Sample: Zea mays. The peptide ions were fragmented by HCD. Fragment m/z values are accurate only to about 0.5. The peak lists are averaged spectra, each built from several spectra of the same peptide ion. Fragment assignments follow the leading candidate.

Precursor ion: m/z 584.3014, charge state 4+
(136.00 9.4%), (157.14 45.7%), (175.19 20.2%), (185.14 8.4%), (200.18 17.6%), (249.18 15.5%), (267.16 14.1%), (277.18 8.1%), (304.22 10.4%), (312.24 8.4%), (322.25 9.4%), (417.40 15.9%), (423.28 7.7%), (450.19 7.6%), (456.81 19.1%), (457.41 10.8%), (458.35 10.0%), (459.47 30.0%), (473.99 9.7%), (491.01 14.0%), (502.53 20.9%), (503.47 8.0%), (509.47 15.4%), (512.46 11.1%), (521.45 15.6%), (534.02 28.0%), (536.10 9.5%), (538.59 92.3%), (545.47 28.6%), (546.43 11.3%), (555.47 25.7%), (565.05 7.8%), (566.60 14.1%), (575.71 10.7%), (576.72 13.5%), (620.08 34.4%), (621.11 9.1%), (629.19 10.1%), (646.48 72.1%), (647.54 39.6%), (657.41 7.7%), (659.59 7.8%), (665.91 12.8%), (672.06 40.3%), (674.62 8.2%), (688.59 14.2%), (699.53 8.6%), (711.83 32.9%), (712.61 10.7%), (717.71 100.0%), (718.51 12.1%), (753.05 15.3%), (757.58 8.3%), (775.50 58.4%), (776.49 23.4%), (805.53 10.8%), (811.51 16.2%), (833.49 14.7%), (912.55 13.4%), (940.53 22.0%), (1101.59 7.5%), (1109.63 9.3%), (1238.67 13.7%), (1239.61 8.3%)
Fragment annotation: 175.19 [y1]; 545.47 [y5]; 646.48 [y6]; 775.50 [y7]; 912.55 [y8]; 456.81 [y8++]; 521.45 [y9++]; 659.59 [y11++]; 672.06 [y17+++]; 717.71 [y18+++]; 185.14 [b2]; 322.25 [b3]; 833.49 [b7]; 417.40 [b7++]; 473.99 [b8++]; 509.47 [b9++]; 711.83 [b12++]; 757.58 [y7-H2O]; 423.28 [a4]; 805.53 [a7]; 157.14 [a2 or y1-H2O]; 304.22 [b3-H2O or b5++]; 546.43 [y5 isotope]; 776.49 [y7 isotope]
Match: AIHERPELAFEEHETSALVR - confident, 99%
Modifications: none
Chemical formula: C102H160N30O33
Matched intensity: 48%